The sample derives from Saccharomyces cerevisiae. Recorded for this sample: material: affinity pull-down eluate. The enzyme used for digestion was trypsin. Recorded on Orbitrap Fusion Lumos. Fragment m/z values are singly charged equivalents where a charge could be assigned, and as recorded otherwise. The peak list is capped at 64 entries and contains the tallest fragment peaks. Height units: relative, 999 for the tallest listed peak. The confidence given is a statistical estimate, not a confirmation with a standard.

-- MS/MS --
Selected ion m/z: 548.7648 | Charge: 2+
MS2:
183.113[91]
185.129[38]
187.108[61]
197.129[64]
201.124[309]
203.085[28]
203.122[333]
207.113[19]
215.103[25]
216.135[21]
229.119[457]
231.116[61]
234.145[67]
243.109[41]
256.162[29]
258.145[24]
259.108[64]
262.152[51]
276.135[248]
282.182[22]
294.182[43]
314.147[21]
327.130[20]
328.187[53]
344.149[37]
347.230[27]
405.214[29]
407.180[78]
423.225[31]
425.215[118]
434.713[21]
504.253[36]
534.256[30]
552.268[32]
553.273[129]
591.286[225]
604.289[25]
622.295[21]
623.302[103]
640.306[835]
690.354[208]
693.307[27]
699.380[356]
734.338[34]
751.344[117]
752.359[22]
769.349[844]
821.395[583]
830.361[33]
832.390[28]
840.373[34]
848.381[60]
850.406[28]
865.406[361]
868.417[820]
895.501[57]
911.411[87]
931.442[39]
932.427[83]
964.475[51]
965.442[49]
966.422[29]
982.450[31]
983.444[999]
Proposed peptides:
1. IDVESQYSR (0.99)
Mods: none
Chemical formula: C46H73N13O18
Precursor mass error: -4.2 ppm
Matched intensity: 56%
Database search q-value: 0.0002
Protein: Protein CASP (COY1, P34237)
Protein positions: 559-567
Observed mass: 1095.515 Da
Matched peaks:
* 983.44 = y8
* 769.35 = y6
* 640.31 = y5
* 868.42 = y7
* 229.12 = b2
* 201.12 = a2
* 553.27 = y4
* 425.22 = y3
* 751.34 = y6-H2O
* 187.11 = internal DV-CO
* 328.19 = b3
* 262.15 = y2
* 965.44 = y8-H2O
* 966.42 = y8-NH3
* 850.41 = y7-H2O
* 215.10 = internal DV
* 622.30 = y5-H2O
* 434.71 = y7²⁺